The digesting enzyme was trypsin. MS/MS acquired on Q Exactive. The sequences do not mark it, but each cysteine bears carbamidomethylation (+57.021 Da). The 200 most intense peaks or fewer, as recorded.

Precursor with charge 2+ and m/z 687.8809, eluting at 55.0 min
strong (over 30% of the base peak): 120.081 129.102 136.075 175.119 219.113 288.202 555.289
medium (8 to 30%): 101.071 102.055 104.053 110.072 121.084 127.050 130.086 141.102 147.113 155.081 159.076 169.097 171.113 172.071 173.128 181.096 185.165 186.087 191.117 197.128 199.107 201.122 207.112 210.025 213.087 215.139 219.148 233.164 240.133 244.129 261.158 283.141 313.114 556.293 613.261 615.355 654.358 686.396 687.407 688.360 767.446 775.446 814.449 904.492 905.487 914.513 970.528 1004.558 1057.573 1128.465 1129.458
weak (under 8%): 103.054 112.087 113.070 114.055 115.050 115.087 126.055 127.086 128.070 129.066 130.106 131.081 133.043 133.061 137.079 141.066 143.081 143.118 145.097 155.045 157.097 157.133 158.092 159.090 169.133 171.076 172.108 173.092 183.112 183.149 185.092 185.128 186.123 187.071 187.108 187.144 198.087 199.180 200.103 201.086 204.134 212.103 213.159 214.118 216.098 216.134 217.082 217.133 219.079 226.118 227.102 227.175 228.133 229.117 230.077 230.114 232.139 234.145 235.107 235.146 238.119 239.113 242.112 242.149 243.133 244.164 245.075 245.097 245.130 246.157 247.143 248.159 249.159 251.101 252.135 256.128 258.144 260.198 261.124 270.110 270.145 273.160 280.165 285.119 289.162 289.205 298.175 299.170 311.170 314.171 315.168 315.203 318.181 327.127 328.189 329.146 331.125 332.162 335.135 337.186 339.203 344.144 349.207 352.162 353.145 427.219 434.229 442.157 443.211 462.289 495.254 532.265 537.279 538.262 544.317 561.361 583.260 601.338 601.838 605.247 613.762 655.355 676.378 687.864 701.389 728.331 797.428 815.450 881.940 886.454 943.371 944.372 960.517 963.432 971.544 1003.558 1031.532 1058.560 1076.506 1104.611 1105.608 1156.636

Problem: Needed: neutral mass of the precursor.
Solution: Mass (neutral) 1373.747 Da, computed as (m/z − 1.00728) × 2.

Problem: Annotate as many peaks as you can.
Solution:
175.119,y1
246.157,y2
544.317,y5
615.355,y6
814.449,y8
970.528,y10
1057.573,y11
1156.636,y12
219.113,b2
318.181,b3
158.092,y1-NH3
797.428,y8-NH3
191.117,a2
226.118,int. VSG-H2O
244.129,int. VSG
299.170,int. VQA
101.071,imm Q
112.087,imm R-NH3
120.081,imm F
121.084,imm F isotope
815.450,y8 isotope

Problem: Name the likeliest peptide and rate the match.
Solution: AFVSGVQAANALAR (confident)

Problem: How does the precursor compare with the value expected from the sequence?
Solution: m/z (calc) = 687.8781; error = +4.1 ppm.